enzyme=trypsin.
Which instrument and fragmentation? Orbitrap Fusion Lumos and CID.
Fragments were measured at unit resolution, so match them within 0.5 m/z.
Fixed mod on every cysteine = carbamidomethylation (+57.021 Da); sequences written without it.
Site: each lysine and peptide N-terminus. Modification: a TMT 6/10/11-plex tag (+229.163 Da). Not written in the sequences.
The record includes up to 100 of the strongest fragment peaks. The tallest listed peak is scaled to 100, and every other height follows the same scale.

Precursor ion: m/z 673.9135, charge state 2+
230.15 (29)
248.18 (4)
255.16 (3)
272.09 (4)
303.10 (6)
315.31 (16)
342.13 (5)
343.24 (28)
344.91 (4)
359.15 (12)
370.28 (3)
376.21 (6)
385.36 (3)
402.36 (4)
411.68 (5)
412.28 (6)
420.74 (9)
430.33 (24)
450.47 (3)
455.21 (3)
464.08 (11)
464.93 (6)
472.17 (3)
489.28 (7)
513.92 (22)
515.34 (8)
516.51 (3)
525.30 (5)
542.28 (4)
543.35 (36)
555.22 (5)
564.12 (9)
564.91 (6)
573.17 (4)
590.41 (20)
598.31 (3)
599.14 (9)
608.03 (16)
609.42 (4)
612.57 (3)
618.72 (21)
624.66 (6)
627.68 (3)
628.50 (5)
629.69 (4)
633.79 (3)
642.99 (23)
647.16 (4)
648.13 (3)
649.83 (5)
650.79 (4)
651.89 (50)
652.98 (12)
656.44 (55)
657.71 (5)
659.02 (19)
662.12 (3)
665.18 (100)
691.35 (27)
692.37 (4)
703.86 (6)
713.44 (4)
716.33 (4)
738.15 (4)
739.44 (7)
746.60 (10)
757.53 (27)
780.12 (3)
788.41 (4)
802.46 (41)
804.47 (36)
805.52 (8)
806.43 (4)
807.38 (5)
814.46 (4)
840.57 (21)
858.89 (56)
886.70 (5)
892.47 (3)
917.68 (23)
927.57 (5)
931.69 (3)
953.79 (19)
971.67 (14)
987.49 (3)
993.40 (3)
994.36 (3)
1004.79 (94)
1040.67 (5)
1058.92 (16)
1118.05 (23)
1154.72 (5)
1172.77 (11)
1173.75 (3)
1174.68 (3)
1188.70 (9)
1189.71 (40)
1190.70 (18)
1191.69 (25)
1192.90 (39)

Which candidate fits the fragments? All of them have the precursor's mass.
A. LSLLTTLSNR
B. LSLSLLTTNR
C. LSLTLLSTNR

A, peptide LSLLTTLSNR. Matched fragment ions of the b and y series: 17 for A, 11 for B and 12 for C.

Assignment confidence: very high
Identified fragments:
315.31 → a1
343.24 → b1
359.15 → y3-NH3
376.21 → y3
402.36 → a2
412.28 → b2-H2O
430.33 → b2
489.28 → y4
515.34 → a3
525.30 → b3-H2O
543.35 → b3
590.41 → y5
628.50 → a4
656.44 → b4
665.18 → prec-H2O++
691.35 → y6
692.37 → y6 M+1
739.44 → b5-H2O
757.53 → b5
804.47 → y7
805.52 → y7 M+1
840.57 → b6-H2O
917.68 → y8
971.67 → b7
1004.79 → y9
1040.67 → b8-H2O
1154.72 → b9-H2O
1172.77 → b9
1173.75 → b9 M+1